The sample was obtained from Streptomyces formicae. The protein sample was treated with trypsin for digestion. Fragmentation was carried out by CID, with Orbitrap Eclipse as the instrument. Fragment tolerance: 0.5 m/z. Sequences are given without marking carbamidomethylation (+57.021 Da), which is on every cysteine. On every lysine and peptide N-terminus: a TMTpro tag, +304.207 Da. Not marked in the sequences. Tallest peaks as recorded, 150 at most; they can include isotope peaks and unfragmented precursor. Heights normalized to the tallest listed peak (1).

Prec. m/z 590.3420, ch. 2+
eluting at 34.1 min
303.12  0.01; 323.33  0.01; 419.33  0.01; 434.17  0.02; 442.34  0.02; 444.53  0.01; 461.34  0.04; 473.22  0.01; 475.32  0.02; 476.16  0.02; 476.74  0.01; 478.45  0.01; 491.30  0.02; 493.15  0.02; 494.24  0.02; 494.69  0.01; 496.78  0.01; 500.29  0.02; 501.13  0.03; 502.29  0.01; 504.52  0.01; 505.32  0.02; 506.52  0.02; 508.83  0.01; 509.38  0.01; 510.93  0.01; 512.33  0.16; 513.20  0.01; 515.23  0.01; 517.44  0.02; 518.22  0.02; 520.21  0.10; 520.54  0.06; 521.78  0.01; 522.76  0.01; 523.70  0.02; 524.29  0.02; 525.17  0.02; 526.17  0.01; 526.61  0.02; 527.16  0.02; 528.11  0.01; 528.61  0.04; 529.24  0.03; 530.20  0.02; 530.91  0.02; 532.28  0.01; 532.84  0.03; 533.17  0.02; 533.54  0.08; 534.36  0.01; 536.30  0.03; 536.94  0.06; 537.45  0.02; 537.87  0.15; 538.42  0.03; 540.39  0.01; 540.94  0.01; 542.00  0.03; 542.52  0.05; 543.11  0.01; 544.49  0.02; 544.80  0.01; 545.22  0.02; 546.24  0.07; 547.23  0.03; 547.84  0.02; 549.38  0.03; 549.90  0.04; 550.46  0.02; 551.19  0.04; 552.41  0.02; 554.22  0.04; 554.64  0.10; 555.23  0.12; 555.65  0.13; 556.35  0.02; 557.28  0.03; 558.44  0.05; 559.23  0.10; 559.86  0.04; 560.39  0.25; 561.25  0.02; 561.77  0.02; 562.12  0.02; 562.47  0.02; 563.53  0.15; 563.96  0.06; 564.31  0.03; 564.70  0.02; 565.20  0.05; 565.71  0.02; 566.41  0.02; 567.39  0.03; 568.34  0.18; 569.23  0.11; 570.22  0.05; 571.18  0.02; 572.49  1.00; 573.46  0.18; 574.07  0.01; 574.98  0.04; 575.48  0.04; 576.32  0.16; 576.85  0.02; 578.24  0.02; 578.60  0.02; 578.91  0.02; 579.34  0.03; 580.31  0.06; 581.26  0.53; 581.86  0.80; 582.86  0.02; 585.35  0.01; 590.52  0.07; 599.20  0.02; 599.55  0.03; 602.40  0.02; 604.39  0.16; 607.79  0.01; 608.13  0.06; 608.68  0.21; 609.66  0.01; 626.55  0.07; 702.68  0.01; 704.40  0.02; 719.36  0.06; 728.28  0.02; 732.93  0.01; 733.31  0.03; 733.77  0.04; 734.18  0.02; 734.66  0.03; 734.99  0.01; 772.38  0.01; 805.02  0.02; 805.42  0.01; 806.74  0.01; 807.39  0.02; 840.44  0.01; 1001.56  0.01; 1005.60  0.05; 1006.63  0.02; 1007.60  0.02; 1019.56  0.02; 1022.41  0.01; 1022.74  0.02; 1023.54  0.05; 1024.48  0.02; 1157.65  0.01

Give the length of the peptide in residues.
It contains 8 residues.

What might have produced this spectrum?
RDLTSAGR (confidence 85%)

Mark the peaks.
604.39,y6
719.36,y7 +D
461.34,b1 +R
576.32,b2 +D
1005.60,b7
558.44,b2-H2O
559.23,b2-NH3
581.26,precursor-H2O++
1006.63,b7 isotope

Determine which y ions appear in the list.
y6 and y7.

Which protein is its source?
GCN5-related N-acetyltransferase (KY5_6529c, A0A291QJ46), residues 174 to 181.